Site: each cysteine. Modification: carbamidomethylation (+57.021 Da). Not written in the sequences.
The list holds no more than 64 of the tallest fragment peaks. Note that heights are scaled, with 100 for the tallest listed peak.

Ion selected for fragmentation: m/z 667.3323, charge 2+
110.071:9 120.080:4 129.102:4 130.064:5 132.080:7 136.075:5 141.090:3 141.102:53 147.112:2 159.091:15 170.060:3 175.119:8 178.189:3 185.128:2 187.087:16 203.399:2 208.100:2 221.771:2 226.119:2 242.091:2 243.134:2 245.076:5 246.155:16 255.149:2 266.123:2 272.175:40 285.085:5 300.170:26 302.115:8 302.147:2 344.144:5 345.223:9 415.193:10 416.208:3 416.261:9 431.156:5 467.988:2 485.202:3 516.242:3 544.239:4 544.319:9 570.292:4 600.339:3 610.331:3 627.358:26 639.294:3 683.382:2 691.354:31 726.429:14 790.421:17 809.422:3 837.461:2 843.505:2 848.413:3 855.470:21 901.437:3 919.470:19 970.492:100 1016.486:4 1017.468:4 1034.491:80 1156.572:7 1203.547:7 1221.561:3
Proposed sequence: LWDEVM(ox)QAVAR
Match confidence: almost certain, 99%
Modified residues: oxidation on M6; Molecular formula: C58H92N16O18S; Mass error: +0.3 ppm; Share of listed intensity explained: 74%; Backbone bonds with an ion: 9 of 10; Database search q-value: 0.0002
Ions assigned: 175.119 -> y1, 246.155 -> y2, 345.223 -> y3, 416.261 -> y4, 544.319 -> y5, 691.354 -> y6, 790.421 -> y7, 919.470 -> y8, 1034.491 -> y9, 300.170 -> b2, 415.193 -> b3, 544.239 -> b4, 627.358 -> y6-CH4SO, 726.429 -> y7-CH4SO, 855.470 -> y8-CH4SO, 970.492 -> y9-CH4SO, 1016.486 -> y9-H2O, 1017.468 -> y9-NH3, 1156.572 -> y10-CH4SO, 1203.547 -> y10-NH3, 272.175 -> a2, 516.242 -> a4, 245.076 -> internal DE, 302.115 -> internal WD, 344.144 -> internal DEV, 431.156 -> internal WDE, 159.091 -> imm. W

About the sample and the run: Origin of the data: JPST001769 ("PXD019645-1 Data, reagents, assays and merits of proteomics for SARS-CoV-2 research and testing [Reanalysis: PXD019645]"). Digestion enzyme: trypsin. Mass spectrometer: Orbitrap Fusion Lumos.